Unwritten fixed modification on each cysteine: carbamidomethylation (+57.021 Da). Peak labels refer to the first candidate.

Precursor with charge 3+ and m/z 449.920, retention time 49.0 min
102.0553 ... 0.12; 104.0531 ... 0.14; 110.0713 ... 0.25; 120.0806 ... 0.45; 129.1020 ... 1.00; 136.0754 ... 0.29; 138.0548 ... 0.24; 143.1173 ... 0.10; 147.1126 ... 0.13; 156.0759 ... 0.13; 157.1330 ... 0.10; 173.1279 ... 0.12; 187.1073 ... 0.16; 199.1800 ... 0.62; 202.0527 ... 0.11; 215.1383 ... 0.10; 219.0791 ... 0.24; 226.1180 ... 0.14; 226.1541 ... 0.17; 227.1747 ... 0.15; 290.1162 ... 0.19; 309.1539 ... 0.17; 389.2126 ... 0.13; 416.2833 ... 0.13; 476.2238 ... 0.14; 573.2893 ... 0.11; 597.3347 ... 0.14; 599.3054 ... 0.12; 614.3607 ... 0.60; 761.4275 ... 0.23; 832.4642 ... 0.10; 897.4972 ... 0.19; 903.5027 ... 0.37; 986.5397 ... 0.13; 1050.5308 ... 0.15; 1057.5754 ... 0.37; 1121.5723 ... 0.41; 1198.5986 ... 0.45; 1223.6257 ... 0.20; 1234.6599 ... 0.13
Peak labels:
y3	389.2126
y5	614.3607
y6	761.4275
y7	832.4642
y8	903.5027
y9	1050.5308
y10	1121.5723
y11	1234.6599
b2	227.1747
y5-NH3	597.3347
y9-CH4SO	986.5397
y10-CH4SO	1057.5754
a2	199.1800
int(AM[Oxidation]A)	290.1162
immonium M	104.0531
immonium F	120.0806
Best hit: LLAM[Oxidation]AAFPKKQN, 99%
Modified residues: oxidation on M4
Intensity explained: 47%
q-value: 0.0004
Organism: Mus musculus

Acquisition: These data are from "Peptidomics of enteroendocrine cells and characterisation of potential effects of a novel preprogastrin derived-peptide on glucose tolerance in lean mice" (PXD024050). Species of origin: Mus musculus. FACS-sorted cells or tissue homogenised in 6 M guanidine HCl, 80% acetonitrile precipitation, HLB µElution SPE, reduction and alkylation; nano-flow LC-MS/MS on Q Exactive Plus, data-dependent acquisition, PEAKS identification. Digestion protocol: none (no protease).